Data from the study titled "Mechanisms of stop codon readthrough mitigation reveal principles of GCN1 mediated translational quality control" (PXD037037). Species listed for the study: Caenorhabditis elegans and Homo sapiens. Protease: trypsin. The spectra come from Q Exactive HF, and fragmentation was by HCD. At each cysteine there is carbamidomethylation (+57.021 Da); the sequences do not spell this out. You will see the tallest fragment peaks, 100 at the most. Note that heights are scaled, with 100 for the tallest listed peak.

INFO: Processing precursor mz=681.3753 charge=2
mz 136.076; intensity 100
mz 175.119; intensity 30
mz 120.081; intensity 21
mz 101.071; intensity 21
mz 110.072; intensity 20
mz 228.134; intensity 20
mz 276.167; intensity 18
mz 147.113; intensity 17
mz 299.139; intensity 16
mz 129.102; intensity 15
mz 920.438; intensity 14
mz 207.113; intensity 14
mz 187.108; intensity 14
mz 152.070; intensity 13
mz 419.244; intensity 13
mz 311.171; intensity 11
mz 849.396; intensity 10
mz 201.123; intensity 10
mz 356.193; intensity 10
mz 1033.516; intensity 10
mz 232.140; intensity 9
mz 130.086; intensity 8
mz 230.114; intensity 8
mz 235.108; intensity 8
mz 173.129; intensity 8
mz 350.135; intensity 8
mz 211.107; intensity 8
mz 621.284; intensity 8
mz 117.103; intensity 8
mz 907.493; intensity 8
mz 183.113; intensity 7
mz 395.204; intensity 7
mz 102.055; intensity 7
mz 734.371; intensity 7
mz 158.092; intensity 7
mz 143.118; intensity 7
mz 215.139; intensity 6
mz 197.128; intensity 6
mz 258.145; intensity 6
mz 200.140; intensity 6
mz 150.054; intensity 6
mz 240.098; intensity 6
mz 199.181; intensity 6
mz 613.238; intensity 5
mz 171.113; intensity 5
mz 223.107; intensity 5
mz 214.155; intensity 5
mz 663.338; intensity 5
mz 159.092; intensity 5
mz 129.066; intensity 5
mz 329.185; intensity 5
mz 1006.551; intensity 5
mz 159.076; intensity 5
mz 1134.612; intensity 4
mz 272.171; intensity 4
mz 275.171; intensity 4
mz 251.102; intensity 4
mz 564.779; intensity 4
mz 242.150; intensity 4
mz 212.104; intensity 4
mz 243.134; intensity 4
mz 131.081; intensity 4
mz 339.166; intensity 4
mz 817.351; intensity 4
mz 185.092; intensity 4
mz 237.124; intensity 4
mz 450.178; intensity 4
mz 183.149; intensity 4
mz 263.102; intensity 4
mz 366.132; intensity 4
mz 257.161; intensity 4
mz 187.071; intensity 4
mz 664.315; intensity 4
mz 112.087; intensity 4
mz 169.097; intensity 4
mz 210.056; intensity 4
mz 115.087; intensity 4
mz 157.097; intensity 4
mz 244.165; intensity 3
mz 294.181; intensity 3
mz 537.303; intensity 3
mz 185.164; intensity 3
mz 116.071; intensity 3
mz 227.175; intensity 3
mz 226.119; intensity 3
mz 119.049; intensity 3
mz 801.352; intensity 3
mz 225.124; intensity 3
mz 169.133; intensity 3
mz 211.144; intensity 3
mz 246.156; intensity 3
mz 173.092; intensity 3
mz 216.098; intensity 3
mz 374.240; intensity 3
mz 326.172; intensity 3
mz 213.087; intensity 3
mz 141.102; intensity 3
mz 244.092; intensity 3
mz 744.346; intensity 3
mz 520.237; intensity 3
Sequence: VQQVLEQYVQK - very high
PTMs: none; Chemical formula: C61H100N16O19; Error: +0.7 ppm; Cleavages seen: 7 of 10; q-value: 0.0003; From protein: SANT domain-containing protein (ada-2, Q19953); Position in protein: 193-203; Protein's organism: Caenorhabditis elegans
Peak labels:
* 147.11 = y1
* 275.17 = y2
* 374.24 = y3
* 537.30 = y4
* 907.49 = y7
* 1006.55 = y8
* 1134.61 = y9
* 228.13 = b2
* 356.19 = b3
* 129.10 = y1-H2O
* 130.09 = y1-NH3
* 257.16 = y2-H2O
* 258.15 = y2-NH3
* 211.11 = b2-NH3
* 339.17 = b3-NH3
* 200.14 = a2
* 101.07 = imm(Q)
* 102.06 = imm(E)
* 136.08 = imm(Y)
Apparently also in the isolation window: VTQLADITEDTR, charge 2, m/z 681.35; its peaks: y1 175.12, b2 201.12, y2 276.17, b3 329.19, y4 520.24, y5 621.28, y6 734.37, y7 849.40, y8 920.44, y9 1033.52